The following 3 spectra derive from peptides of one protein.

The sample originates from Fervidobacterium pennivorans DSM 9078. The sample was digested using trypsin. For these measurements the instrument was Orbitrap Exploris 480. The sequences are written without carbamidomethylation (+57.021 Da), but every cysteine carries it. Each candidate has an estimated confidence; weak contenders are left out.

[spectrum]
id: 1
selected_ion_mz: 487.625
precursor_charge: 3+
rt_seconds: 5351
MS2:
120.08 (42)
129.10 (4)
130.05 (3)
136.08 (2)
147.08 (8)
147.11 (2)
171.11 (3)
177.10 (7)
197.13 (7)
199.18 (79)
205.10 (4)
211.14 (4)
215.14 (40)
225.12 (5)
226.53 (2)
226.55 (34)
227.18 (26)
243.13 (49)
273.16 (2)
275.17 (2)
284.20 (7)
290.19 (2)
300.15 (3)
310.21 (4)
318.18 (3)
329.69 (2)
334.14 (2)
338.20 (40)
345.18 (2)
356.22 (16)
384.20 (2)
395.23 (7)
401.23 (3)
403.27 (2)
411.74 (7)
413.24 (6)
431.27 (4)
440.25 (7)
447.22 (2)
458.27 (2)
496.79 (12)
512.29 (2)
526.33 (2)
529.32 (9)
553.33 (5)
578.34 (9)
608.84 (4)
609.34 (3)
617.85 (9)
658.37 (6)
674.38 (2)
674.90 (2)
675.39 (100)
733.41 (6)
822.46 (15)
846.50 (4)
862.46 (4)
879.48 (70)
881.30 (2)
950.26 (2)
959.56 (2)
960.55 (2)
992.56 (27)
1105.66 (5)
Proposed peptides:
* LLELLGFPFRKQ (99%)
Marked peaks: 675.39: y5, 199.18: a2, 879.48: y7, 243.13: internal LE, 120.08: imm(F), 215.14: internal LE-CO, 338.20: y5 2+, 992.56: y8, 227.18: b2, 356.22: b3, 822.46: y6, 496.79: y8 2+, 529.32: internal PFRK, 617.85: y10 2+, 578.34: y4, 147.08: y1, 177.10: internal GF-CO, 440.25: y7 2+, 284.20: internal LLG, 411.74: y6 2+, 658.37: y5-NH3, 413.24: internal ELLG, 553.33: y9 2+, 1105.66: y9, 225.12: internal LE-H2O, 205.10: internal GF, 431.27: y3, 862.46: y7-NH3, 608.84: y10-H2O 2+, 171.11: internal LG, 401.23: internal PFR, 130.05: y1-NH3, 318.18: internal LGF, 609.34: y10-NH3 2+, 329.69: y5-NH3 2+, 674.38: y11 2+, 275.17: y2

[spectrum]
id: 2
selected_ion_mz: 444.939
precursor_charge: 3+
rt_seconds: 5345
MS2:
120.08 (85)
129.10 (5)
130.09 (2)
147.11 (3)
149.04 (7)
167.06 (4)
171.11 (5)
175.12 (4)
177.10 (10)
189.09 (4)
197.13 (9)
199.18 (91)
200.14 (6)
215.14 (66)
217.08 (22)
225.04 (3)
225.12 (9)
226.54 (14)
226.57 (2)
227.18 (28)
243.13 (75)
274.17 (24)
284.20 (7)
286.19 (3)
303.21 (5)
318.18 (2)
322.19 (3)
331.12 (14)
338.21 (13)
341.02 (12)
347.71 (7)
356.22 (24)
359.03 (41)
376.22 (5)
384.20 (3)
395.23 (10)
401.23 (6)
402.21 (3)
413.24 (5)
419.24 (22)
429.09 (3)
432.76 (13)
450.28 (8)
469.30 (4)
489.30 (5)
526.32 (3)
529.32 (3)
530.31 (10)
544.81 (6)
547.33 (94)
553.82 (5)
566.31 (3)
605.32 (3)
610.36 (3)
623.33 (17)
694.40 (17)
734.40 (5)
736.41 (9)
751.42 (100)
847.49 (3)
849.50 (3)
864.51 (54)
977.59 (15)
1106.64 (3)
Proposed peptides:
* LLELLGFPFRK (99%)
Marked peaks: 751.42: y6, 547.33: y4, 199.18: a2, 120.08: imm(F), 243.13: internal LE, 215.14: internal LE-CO, 864.51: y7, 227.18: b2, 356.22: b3, 274.17: y4 2+, 694.40: y5, 977.59: y8, 432.76: y7 2+, 338.21: b3-H2O, 530.31: y4-NH3, 225.12: internal LE-H2O, 450.28: y3, 284.20: internal LLG, 347.71: y5 2+, 544.81: y9-H2O 2+, 401.23: internal PFR, 376.22: y6 2+, 553.82: y9 2+, 734.40: y6-NH3, 129.10: y1-H2O, 171.11: internal LG, 489.30: y8 2+, 413.24: internal ELLG, 303.21: y2, 469.30: b4, 847.49: y7-NH3, 610.36: y10 2+, 286.19: y2-NH3, 529.32: y4-H2O, 147.11: y1, 318.18: internal LGF, 130.09: y1-NH3

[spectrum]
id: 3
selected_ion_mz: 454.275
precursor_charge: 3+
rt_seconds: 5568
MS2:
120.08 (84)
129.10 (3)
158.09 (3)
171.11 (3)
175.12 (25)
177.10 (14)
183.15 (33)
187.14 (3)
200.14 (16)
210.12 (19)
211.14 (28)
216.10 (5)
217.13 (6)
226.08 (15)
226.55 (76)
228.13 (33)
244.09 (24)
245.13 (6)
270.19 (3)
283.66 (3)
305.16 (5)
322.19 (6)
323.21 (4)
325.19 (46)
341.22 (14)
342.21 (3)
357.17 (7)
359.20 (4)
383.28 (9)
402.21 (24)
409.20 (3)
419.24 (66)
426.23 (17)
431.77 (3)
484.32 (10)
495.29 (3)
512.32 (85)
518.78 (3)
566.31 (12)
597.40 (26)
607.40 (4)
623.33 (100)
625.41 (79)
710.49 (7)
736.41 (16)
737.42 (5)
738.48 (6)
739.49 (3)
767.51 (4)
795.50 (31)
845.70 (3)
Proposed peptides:
* RLLELLGFPFR (99%)
Marked peaks: 623.33: y5, 512.32: b4, 120.08: imm(F), 625.41: b5, 419.24: y3, 795.50: b7, 597.40: a5, 175.12: y1, 402.21: y3-NH3, 210.12: y3 2+, 736.41: y6, 566.31: y4, 484.32: a4, 383.28: b3, 217.13: internal FP-CO, 322.19: y2, 245.13: internal FP, 305.16: y2-NH3, 767.51: a7, 495.29: b4-NH3, 158.09: y1-NH3, 171.11: internal LG, 283.66: y4 2+, 270.19: b2

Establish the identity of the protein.
Large ribosomal subunit protein uL5 (rplE, H9UD85).

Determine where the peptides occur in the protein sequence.
RLLELLGFPFR (172-182), LLELLGFPFRK (173-183), LLELLGFPFRKQ (173-184).

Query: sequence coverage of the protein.
A total of 13 of 184 residues (7%).